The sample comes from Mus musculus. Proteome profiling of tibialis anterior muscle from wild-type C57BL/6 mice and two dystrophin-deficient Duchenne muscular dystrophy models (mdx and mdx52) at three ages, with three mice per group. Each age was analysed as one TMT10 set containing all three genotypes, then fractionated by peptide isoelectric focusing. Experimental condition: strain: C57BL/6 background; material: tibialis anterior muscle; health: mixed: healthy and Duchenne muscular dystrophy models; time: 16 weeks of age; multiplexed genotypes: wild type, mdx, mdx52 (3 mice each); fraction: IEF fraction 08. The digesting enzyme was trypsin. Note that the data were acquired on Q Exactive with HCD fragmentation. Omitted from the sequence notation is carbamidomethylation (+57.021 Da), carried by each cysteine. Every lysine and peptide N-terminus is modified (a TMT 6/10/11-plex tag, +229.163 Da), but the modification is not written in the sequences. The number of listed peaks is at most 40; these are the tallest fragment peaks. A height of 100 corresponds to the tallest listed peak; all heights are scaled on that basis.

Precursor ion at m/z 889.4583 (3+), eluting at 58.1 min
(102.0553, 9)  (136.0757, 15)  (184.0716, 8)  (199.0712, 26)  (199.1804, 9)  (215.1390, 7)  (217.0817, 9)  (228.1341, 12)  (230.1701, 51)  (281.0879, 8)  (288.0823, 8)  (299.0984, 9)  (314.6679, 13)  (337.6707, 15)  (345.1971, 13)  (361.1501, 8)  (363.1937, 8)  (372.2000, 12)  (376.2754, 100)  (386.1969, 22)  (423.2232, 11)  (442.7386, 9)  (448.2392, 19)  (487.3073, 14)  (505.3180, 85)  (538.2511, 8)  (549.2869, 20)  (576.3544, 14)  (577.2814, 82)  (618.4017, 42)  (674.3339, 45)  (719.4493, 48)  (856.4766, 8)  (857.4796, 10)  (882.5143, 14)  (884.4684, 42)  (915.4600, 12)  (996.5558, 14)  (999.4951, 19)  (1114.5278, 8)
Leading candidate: W[+31.9898]EPPLDDGGSEIINYTLEK (90%)
PTMs: dioxidation on W1
Molecular formula: C114[13C]8H186N24[15N]2O40
Theoretical neutral mass: 2665.3529 Da
Precursor mass error: +0.1 ppm
Intensity explained: 81%
Bond coverage: 12 of 18
From protein: Titin (Ttn, A2ASS6)
Residues: 16611-16629
Precursor neutral mass: 2665.353 Da
Labelled peaks: 102.0553: immonium E; 136.0757: immonium Y; 199.0712: int SE-H2O; 215.1390: int TL; 217.0817: int SE; 228.1341: int IN; 230.1701: cleaved tag; 288.0823: int DDG; 376.2754: y1+; 423.2232: int PPLD; 448.2392: b1+; 487.3073: y2-H2O+; 505.3180: y2+; 538.2511: int PPLDD; 549.2869: a2+; 577.2814: b2+; 618.4017: y3+; 674.3339: b3+; 719.4493: y4+; 856.4766: a5+; 882.5143: y5+; 884.4684: b5+; 996.5558: y6+; 999.4951: b6+; 1114.5278: b7+